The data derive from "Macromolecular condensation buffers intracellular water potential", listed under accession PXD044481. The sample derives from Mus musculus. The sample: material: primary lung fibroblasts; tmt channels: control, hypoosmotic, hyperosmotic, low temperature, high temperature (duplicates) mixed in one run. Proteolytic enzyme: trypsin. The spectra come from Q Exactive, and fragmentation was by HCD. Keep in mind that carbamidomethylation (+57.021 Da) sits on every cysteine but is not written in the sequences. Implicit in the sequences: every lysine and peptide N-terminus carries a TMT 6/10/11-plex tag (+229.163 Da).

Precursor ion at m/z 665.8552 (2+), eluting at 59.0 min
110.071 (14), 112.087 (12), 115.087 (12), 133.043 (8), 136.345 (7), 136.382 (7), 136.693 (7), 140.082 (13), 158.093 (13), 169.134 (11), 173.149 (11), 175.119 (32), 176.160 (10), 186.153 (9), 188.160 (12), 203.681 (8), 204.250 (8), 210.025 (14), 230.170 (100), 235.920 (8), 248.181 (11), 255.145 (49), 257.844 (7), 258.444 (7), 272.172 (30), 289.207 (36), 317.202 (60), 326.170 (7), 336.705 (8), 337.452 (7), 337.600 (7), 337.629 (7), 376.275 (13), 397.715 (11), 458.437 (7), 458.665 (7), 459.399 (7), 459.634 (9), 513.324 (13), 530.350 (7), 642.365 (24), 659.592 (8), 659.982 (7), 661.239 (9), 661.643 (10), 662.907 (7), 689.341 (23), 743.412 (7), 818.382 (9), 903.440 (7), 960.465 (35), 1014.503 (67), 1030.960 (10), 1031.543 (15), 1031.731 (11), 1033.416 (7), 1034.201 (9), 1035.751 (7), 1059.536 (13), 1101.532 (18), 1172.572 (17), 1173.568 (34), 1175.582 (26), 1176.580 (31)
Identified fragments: 175.119 y(1) +R | 272.172 y(2) +P | 689.341 y(6) | 818.382 y(7) +E | 1014.503 y(9) +PV | 317.202 b(1) +S | 513.324 b(3) +PV | 642.365 b(4) +E | 743.412 b(5) +T | 903.440 b(6) +C | 960.465 b(7) +G | 1059.536 b(8) +V | 158.093 y(1)-NH3 | 255.145 y(2)-NH3 | 289.207 a(1) | 1031.543 a(8) | 326.170 int(PVE) | 112.087 imm. R-NH3 | 133.043 imm. C(cam) | 230.170 whole tag
Candidate: SPVETCGVPR [confident, 99%]
Mods: only the fixed ones
Protein: GRB2-associated-binding protein 1 (Gab1, Q9QYY0)
Order taken from the database: P2-V3